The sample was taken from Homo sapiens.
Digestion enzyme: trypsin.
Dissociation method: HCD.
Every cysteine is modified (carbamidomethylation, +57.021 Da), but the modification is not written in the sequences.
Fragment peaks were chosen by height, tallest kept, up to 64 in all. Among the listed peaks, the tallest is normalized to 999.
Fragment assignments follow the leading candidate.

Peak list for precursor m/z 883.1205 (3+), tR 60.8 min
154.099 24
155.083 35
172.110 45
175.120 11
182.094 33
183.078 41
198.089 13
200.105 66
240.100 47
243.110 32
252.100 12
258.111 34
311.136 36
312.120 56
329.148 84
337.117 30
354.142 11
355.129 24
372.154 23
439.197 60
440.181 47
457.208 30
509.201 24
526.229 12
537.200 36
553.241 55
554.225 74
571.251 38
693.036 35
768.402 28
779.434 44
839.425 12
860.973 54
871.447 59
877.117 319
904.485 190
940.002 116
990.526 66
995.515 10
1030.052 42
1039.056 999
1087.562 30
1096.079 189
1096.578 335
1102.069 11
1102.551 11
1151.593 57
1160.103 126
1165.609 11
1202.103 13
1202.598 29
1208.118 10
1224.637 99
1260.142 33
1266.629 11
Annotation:
- y1 +R, 175.120
- y12^2+, 779.434
- y13^2+ +Y, 860.973
- y14^2+ +S, 904.485
- y15^2+ +A, 940.002
- y16^2+ +T, 990.526
- y17^2+ +P, 1039.056
- y18^2+ +N, 1096.079
- y19^2+ +Q, 1160.103
- y20^2+ +E, 1224.637
- y21^2+ +A, 1260.142
- b2 +QA, 200.105
- b3 +E, 329.148
- b4 +Q, 457.208
- b5 +N, 571.251
- y6-NH3, 839.425
- y17-H2O^2+, 1030.052
- y18-NH3^2+, 1087.562
- y19-NH3^2+, 1151.593
- b2-H2O, 182.094
- b2-NH3, 183.078
- b3-H2O, 311.136
- b3-NH3, 312.120
- b4-H2O, 439.197
- b4-NH3, 440.181
- b5-H2O, 553.241
- b5-NH3, 554.225
- a2, 172.110
- precursor-H2O^3+, 877.117
- internal EQ-H2O, 240.100
- internal QN, 243.110
- internal EQ, 258.111
- internal EQN-H2O, 354.142
- internal EQN, 372.154
- y18^2+ 13C, 1096.578
Best hit: QAEQNPTASYYNVVLLRYQFSR
P(correct): 99%
Elemental formula: C119H179N33O36 | Calculated mass: 2646.3190 Da | Error: +7.8 ppm | Taxon: Homo sapiens | Order taken from the database: Y11-S21